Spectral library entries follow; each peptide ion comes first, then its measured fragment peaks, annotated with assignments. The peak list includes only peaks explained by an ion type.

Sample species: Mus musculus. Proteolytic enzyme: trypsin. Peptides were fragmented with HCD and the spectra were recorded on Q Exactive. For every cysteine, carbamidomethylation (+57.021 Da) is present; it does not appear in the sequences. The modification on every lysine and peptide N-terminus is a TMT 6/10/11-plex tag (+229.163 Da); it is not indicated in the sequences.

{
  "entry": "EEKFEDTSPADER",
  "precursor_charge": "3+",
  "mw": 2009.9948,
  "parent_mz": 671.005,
  "ions": [[102.055, 383, "imm. E"], [112.087, 573, "imm. R-NH3"], [120.081, 337, "imm. F"], [158.092, 700, "y_1-NH3"], [175.119, 4794, "y_1"], [230.170, 4423, "whole tag"], [284.124, 869, "PAD internal"], [286.151, 936, "y_2-H2O"], [287.135, 1034, "y_2-NH3"], [304.161, 9999, "y_2"], [331.218, 543, "a_1"], [359.213, 982, "b_1"], [423.260, 363, "b_3^2"], [487.304, 339, "EK internal"], [488.256, 680, "b_2"], [496.795, 427, "b_4^2"], [561.317, 647, "b_5^2"], [574.752, 1095, "y_10-H2O^2"], [618.829, 3772, "b_6^2"], [669.352, 453, "b_7^2"], [703.862, 556, "b_8-H2O^2"], [712.866, 671, "b_8^2"], [775.358, 1024, "y_7"], [854.431, 1323, "b_11^2"], [890.386, 301, "y_8"]]
}
Confidence: 99%

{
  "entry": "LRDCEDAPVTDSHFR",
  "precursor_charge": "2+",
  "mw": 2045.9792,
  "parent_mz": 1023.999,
  "ions": [[110.072, 1980, "imm. H"], [120.081, 366, "imm. F"], [175.119, 2820, "y_1"], [207.087, 292, "SH-H2O internal"], [225.099, 2023, "SH internal"], [230.171, 2590, "whole tag"], [343.254, 338, "b_1"], [459.246, 409, "y_3"], [482.327, 297, "b_2-NH3"], [499.355, 490, "b_2"], [528.268, 426, "y_4-H2O"], [529.254, 426, "y_4-NH3"], [546.279, 9999, "y_4"], [597.357, 938, "b_3-NH3"], [614.383, 456, "b_3"], [751.361, 420, "b_11^2"], [785.869, 359, "b_12-H2O^2"], [903.453, 967, "b_5"], [958.466, 339, "y_8"], [1000.481, 532, "b_6-H2O"], [1001.457, 1192, "b_6-NH3"], [1015.480, 1308, "parent-NH3^2"], [1018.482, 7245, "b_6"], [1029.512, 3283, "y_9"], [1501.713, 1479, "b_11"]]
}
Confidence: 99%

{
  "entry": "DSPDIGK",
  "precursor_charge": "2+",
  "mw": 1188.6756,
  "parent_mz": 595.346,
  "ions": [[213.087, 485, "PD internal"], [230.170, 9999, "whole tag"], [300.119, 289, "SPD internal"], [345.197, 9888, "b_1"], [376.276, 4827, "y_1"], [404.234, 2433, "a_2"], [432.229, 2605, "b_2"], [433.297, 3322, "y_2"], [546.383, 4352, "y_3"], [586.341, 515, "parent-H2O^2"], [586.844, 523, "parent-H2O^2 isotope"], [644.309, 5339, "b_4"], [661.410, 449, "y_4"], [757.394, 782, "b_5"], [758.461, 1647, "y_5"], [814.418, 375, "b_6"], [845.495, 1928, "y_6"]]
}
Confidence: 99%

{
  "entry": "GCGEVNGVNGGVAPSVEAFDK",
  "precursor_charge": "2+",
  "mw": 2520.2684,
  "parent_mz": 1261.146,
  "ions": [[172.072, 434, "NG internal"], [230.171, 9999, "whole tag"], [259.198, 253, "a_1"], [287.192, 355, "b_1"], [359.251, 352, "y_1-NH3"], [376.276, 9037, "y_1"], [419.229, 1113, "a_2"], [447.223, 253, "b_2"], [491.303, 511, "y_2"], [504.245, 996, "b_3"], [605.292, 2203, "a_4"], [633.288, 3999, "b_4"], [638.372, 1075, "y_3"], [704.360, 998, "a_5"], [709.408, 1365, "y_4"], [732.354, 1300, "b_5"], [846.400, 1271, "b_6"], [903.422, 1262, "b_7"], [974.491, 414, "a_8"], [1002.489, 868, "b_8"], [1103.587, 879, "y_8-H2O"], [1116.534, 269, "b_9"], [1121.601, 1517, "y_8"], [1230.566, 291, "b_11"], [1329.646, 357, "b_12"], [1400.682, 320, "b_13"]]
}
Confidence: 99%

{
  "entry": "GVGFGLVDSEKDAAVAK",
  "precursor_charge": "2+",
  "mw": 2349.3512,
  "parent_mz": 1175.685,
  "ions": [[230.171, 9999, "whole tag"], [259.197, 1378, "a_1"], [287.192, 3471, "b_1"], [358.266, 3388, "a_2"], [376.276, 4460, "y_1"], [386.261, 3198, "b_2"], [443.282, 3784, "b_3"], [447.313, 6015, "y_2"], [546.383, 1909, "y_3"], [562.356, 2313, "a_4"], [590.352, 2074, "b_4"], [617.419, 993, "y_4"], [647.372, 2563, "b_5"], [688.457, 5898, "y_5"], [688.912, 2905, "y_9^2"], [689.365, 1095, "DSEK internal"], [732.461, 1426, "a_6"], [746.427, 281, "y_10^2"], [746.925, 288, "y_10^2 isotope"], [760.456, 2268, "b_6"], [803.482, 842, "y_6"], [831.959, 2472, "b_12^2"], [859.525, 1900, "b_7"], [867.477, 989, "b_13^2"], [902.994, 1870, "b_14^2"], [952.532, 983, "b_15^2"], [974.552, 5073, "b_8"], [1167.175, 861, "parent-NH3^2"], [1190.623, 261, "b_10"], [1376.821, 2330, "y_9"], [1491.838, 294, "y_10"], [1590.915, 303, "y_11"], [1662.900, 1182, "b_12"]]
}
Confidence: 99%

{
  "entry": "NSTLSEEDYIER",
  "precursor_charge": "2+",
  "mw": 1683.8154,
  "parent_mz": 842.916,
  "ions": [[102.055, 492, "imm. E"], [112.087, 835, "imm. R-NH3"], [136.076, 3020, "imm. Y"], [158.093, 1666, "y_1-NH3"], [175.119, 8012, "y_1"], [215.139, 525, "TL internal"], [217.082, 732, "SE internal"], [230.170, 5995, "whole tag"], [243.134, 544, "IE internal"], [287.135, 1066, "y_2-NH3"], [304.162, 679, "y_2"], [316.218, 1291, "a_1"], [344.213, 3991, "b_1"], [403.251, 1517, "a_2"], [431.246, 1957, "b_2"], [461.152, 535, "SEED internal"], [504.298, 1070, "a_3"], [514.283, 905, "b_3-H2O"], [532.293, 2917, "b_3"], [563.285, 699, "y_4-NH3"], [580.309, 9999, "y_4"], [617.382, 676, "a_4"], [645.376, 2741, "b_4"], [695.337, 1296, "y_5"], [714.398, 659, "b_5-H2O"], [732.408, 1354, "b_5"], [824.380, 812, "y_6"], [834.405, 577, "parent-NH3^2"], [834.908, 710, "parent-NH3^2 isotope"], [861.451, 1224, "b_6"], [990.497, 743, "b_7"], [1040.453, 1050, "y_8"], [1088.498, 662, "b_8-NH3"], [1105.520, 3786, "b_8"], [1268.579, 735, "b_9"], [1341.620, 751, "y_11"]]
}
Confidence: 99%